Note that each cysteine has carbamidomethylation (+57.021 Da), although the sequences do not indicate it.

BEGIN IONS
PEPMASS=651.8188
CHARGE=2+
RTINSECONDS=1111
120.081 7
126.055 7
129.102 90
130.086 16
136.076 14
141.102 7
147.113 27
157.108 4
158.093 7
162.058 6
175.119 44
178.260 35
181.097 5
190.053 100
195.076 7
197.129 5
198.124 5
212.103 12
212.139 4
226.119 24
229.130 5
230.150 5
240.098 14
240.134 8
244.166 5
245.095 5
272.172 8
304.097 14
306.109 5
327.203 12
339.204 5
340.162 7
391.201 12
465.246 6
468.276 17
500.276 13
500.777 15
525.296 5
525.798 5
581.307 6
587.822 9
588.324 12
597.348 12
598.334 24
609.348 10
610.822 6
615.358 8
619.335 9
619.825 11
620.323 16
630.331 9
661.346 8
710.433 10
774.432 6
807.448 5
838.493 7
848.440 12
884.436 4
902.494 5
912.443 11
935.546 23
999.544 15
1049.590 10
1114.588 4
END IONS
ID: [Acetyl]-M[Oxidation]NPQIRNPM[Oxidation]K
Confidence: 99%
Alternatives: nothing close
Mods: acetylation on the N-terminus, oxidation on M1 and oxidation on M9
Elemental formula: C53H91N17O17S2
Calculated mass: 1301.6220 Da
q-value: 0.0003
From protein: DNA dC->dU-editing enzyme APOBEC-3C (APOBEC3C, Q9NRW3)
Measured neutral mass: 1301.623 Da
Interpreted peaks:
y1 +K 147.11
y3 +PM[Oxidation] 391.20
y5 +RN 661.35
y6 +I 774.43
y7 +Q 902.49
y8 +P 999.54
y8++ 500.28
b1 +[Acetyl]-M[Oxidation] 190.05
b2 +N 304.10
b7 912.44
y1-H2O 129.10
y1-NH3 130.09
y2-CH4SO 230.15
y3-CH4SO 327.20
y5-CH4SO 597.35
y6-CH4SO 710.43
y7-CH4SO 838.49
y8-CH4SO 935.55
y8-CH4SO++ 468.28
y9-CH4SO 1049.59
b2-CH4SO 240.10
b7-CH4SO 848.44
a1 162.06
prec-CH4SO++ 619.83
internal PQI 339.20
internal NPQ 340.16
internal PQIRN 609.35
y8++ M+1 500.78
prec-CH4SO++ M+1 620.32

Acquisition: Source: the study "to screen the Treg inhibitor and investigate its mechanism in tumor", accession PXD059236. Sample species: Homo sapiens. 293T-RUNX1-Clu-Myc cells pretreated with MG132 (5 µM, 1 h), then Lac for 6 h; anti-RUNX1 or IgG immunoprecipitation, SDS-PAGE with silver staining, gel strips cut into 2 mm slices, in-gel digestion; Orbitrap Fusion Lumos LC-MS/MS. The sample: strain: HEK293T expressing RUNX1-Clu-Myc; genotype: overexpression of RUNX1-Clu-Myc; treatment: MG132 then Lanatoside C; dose: MG132 5 µM; time: MG132 1 h, then Lanatoside C 6 h. The proteins had been digested by trypsin. Acquired on Orbitrap Fusion Lumos with HCD.